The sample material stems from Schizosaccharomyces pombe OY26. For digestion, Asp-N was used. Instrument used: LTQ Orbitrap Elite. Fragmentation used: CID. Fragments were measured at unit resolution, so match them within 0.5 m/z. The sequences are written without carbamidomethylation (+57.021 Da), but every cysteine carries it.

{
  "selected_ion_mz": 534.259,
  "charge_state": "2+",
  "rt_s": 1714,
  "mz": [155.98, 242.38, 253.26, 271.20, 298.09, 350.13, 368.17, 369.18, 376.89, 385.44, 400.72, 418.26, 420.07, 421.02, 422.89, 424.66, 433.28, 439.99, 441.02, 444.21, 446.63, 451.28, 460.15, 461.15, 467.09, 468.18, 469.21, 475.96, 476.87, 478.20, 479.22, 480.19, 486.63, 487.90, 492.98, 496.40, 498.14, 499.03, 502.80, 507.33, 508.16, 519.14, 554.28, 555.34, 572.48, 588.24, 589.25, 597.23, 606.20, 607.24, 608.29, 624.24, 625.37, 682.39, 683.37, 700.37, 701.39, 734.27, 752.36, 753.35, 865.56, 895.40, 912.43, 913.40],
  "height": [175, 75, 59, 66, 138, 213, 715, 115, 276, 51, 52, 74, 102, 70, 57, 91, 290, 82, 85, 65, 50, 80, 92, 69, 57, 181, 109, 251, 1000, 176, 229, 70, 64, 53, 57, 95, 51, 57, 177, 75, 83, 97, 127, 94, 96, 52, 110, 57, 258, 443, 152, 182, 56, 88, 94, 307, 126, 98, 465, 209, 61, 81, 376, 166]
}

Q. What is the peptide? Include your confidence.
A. DSIKQQPDH
Match probability: 0.99

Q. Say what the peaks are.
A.
- y1, 155.98
- y2, 271.20
- b3-H2O, 298.09
- y3-H2O, 350.13
- y3, 368.17
- y3 13C, 369.18
- y6²⁺, 376.89
- y7²⁺, 433.28
- b4, 444.21
- y8²⁺, 476.87
- y4-H2O, 478.20
- y4-NH3, 479.22
- y4-NH3 13C, 480.19
- b5-H2O, 554.28
- y5-NH3, 607.24
- y5-NH3 13C, 608.29
- y5, 624.24
- y5 13C, 625.37
- b6-H2O, 682.39
- b6-NH3, 683.37
- b6, 700.37
- b6 13C, 701.39
- y6, 752.36
- y6 13C, 753.35
- y7, 865.56
- b8-NH3, 895.40
- b8, 912.43
- b8 13C, 913.40